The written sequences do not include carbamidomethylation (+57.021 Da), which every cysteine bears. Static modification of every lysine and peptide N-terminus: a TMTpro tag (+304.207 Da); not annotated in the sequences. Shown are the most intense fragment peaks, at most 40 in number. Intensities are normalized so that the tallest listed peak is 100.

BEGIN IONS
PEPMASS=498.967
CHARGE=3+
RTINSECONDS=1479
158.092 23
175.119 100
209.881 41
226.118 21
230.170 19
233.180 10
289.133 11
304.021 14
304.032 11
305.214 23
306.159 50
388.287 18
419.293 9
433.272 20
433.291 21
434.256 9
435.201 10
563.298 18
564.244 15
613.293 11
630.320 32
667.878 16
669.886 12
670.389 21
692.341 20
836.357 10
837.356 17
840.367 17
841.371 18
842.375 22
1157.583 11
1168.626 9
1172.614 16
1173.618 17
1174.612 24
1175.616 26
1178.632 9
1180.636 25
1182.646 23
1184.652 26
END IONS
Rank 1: QKPQTER
Assignment confidence: good, 90%
Next best: none in contention
PTMs: only the fixed ones; Formula: C52[13C]14H113N15[15N]4O19; Theoretical neutral mass: 1493.8811 Da; Intensity explained: 28%
Peak assignments: 175.119 y1, 630.320 y5, 433.272 b1, 433.291 b2++, 158.092 y1-NH3, 613.293 y5-NH3, 305.214 intact tag

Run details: Sampled organism(s): Rattus norvegicus. Conditions of this sample: strain: Wistar (RjHan:WI), male; material: liver; fraction: 2. Digestion: trypsin. MS/MS on Q Exactive HF, fragmentation by HCD.